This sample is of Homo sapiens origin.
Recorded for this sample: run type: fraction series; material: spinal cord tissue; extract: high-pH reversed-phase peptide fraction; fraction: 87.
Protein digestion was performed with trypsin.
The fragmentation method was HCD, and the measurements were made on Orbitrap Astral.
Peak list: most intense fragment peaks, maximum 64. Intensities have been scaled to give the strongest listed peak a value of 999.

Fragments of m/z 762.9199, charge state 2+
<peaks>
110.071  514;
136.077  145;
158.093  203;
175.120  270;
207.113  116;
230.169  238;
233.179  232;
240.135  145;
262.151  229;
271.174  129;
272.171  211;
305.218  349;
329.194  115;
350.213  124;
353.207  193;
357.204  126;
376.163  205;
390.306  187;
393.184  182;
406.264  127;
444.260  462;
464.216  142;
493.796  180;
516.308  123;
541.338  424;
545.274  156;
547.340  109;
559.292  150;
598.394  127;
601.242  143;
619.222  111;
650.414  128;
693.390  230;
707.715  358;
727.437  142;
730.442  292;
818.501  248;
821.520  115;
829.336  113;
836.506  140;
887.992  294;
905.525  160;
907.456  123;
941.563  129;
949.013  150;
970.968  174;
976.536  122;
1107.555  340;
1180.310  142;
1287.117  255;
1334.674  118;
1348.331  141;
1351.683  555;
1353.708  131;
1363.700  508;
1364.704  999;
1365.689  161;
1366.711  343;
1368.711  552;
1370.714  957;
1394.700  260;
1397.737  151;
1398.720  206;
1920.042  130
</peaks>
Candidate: (+304.21)-IEASLSVQMSR (very high)
PTMs: a TMTpro tag on the N-terminus
Formula: C58[13C]7H114N16[15N]2O21S
Monoisotopic mass: 1523.8302 Da
Precursor error: -3.3 ppm
Bonds covered: 8 of 10
Species: Homo sapiens
Precursor neutral mass: 1523.825 Da
Peak assignments: 1107.555: y10, 175.120: y1, 818.501: b5, 262.151: y2, 376.163: y3-NH3, 158.093: y1-NH3, 390.306: a1, 393.184: y3, 905.525: b6, 545.274: y10-H2O++, 907.456: y8, 547.340: b2